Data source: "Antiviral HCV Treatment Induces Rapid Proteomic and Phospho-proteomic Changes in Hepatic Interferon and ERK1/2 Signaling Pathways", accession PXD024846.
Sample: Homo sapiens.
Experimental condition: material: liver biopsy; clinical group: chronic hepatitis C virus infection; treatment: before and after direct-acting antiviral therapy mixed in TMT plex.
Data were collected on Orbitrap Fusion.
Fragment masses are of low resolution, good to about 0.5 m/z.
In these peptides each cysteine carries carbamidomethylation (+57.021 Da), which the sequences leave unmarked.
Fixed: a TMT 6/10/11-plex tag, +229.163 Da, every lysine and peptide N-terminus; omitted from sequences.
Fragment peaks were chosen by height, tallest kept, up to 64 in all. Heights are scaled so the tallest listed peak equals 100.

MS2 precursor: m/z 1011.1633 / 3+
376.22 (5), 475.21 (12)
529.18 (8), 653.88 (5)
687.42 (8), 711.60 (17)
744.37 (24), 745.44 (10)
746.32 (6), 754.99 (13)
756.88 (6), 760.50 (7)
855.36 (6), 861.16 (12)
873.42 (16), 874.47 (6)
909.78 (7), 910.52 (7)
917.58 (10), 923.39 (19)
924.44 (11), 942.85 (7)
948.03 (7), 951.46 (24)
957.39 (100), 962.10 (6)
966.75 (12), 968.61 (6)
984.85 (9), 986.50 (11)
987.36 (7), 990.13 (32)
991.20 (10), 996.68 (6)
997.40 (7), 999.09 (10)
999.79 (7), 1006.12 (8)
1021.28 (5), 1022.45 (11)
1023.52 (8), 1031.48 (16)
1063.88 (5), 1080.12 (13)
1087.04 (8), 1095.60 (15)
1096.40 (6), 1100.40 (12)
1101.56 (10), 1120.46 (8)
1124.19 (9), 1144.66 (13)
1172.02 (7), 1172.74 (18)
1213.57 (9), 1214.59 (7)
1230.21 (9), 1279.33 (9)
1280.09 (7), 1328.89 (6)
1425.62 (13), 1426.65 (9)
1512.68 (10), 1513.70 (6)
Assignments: 376.22 y1, 475.21 y2, 687.42 y4, 744.37 y5, 873.42 y6, 986.50 y7, 1100.40 y8, 1213.57 y9, 1425.62 y11, 1512.68 y12, 756.88 y12++, 1006.12 y16++, 529.18 b3, 1021.28 b7, 1120.46 b8, 760.50 b11++, 909.78 b14++, 966.75 b15++, 1080.12 b17++, 1144.66 b18++, 855.36 y6-H2O, 923.39 b7-H3PO4, 1022.45 b8-H3PO4, 653.88 b10-H3PO4++, 711.60 b11-H3PO4++, 754.99 b12-H3PO4++, 861.16 b14-H3PO4++, 917.58 b15-H3PO4++, 957.39 b15-H2O++, 1031.48 b17-H3PO4++, 1095.60 b18-H3PO4++, 1124.19 b19-H3PO4++, 1230.21 b21-H3PO4++, 1172.74 b20-H3PO4++ or b19++, 745.44 y5 M+1, 874.47 y6 M+1, 924.44 b7-H3PO4 M+1, 987.36 y7 M+1, 1101.56 y8 M+1, 1214.59 y9 M+1, 1426.65 y11 M+1, 1513.70 y12 M+1
First choice: VEAPS(+79.97)LDVHM(+15.99)DSPDINIEGPDVK
P(correct): 0.99
Next best: nothing close
PTMs: phosphorylation on S5 and oxidation on M10; Chemical formula: C122[13C]8H210N29[15N]2O47PS; Cleavages seen: 13 of 22; Protein match: Neuroblast differentiation-associated protein AHNAK (AHNAK, Q09666); Location: 4949-4971; Order not fixed by the main ion series: V1-A3, P4-D7, H9-D11, P13-D14, P20-D21